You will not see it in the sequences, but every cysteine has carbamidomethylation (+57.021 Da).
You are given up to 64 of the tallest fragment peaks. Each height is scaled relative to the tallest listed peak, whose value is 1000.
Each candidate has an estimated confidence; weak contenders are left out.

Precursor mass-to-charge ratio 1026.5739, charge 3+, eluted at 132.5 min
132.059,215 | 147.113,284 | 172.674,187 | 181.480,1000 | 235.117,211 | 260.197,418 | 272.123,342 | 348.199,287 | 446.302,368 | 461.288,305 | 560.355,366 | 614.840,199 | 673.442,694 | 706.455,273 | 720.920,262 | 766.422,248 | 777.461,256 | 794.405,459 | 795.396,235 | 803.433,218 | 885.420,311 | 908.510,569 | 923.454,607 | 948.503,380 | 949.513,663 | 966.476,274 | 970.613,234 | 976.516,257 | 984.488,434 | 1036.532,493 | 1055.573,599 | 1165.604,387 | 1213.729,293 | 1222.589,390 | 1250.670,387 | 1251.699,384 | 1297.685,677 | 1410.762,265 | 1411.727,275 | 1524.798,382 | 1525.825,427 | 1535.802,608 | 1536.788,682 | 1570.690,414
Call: VLPHLIPLSIENNLNLNQFN(deam)SFISVIK
Chance of being right: 90%
PTMs: deamidation on N20 | Molecular formula: C143H229N35O40 | Theoretical neutral mass: 3076.6961 Da | Mass error: +1.2 ppm | Cleavages seen: 13 of 26 | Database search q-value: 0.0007 | Protein match: SCY1-like protein 2 (SCYL2, Q6P3W7) | Neutral mass: 3076.700 Da | Residues whose order the peaks leave open: V1-L5, P7-S9, I10-N13, N17-Q18, N20-S21, F22-I23, S24-V25
Fragment assignments: 673.442 (b6); 1297.685 (y11); 1055.573 (y9); 908.510 (y8); 260.197 (y2); 1165.604 (y10-H2O); 1250.670 (y22-H2O++); 1524.798 (y13); 446.302 (y4); 560.355 (b5); 461.288 (int(LPHL)); 147.113 (y1); 706.455 (y6); 1410.762 (y12); 720.920 (b13++); 777.461 (b14++); 970.613 (b9)

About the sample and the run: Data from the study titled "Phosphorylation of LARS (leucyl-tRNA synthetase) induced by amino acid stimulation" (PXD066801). Source species: Homo sapiens. Conditions of this sample: strain: HEK293T; material: cells; genotype: overexpression of FLAG-tagged LARS; extract: anti-FLAG affinity purification, in-gel digest of LARS band. The sample was digested using trypsin. Instrument used: Orbitrap Eclipse.